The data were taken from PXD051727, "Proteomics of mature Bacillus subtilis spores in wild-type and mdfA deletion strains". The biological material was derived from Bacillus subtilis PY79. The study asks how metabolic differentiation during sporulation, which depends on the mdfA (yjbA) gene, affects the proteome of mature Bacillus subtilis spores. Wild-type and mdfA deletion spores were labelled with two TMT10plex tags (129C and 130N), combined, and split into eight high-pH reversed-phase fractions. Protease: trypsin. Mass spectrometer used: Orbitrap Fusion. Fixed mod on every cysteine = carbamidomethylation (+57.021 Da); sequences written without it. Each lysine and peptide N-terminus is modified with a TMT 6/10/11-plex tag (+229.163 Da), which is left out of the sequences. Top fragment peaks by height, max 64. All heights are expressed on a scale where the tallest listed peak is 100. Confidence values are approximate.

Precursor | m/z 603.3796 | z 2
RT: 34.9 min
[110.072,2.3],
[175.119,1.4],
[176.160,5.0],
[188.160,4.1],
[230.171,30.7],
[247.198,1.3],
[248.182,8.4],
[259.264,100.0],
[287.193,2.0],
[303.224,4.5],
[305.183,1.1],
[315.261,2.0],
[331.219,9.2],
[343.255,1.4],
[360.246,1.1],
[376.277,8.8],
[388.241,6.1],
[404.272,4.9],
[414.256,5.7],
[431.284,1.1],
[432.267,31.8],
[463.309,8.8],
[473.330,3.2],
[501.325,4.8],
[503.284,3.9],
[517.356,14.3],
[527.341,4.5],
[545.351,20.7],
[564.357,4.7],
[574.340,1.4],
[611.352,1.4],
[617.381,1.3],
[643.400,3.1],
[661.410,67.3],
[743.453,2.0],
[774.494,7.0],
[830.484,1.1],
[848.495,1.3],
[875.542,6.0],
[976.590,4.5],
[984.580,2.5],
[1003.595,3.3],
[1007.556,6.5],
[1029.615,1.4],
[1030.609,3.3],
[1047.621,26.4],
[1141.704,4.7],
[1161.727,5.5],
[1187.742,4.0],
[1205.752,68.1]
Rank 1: TTLVEGK, probability 80%; or none of these, probability 20%
Precursor neutral mass: 1204.745 Da
Peaks accounted for:
tag ion 230.171
a1 303.224
b1 331.219
y1 376.277
a2 404.272
b2-H2O 414.256
b2 432.267
a3 517.356
b3-H2O 527.341
b3 545.351
y4-H2O 643.400
y4 661.410
y5 774.494
b6 830.484
y6 875.542
parent 1205.752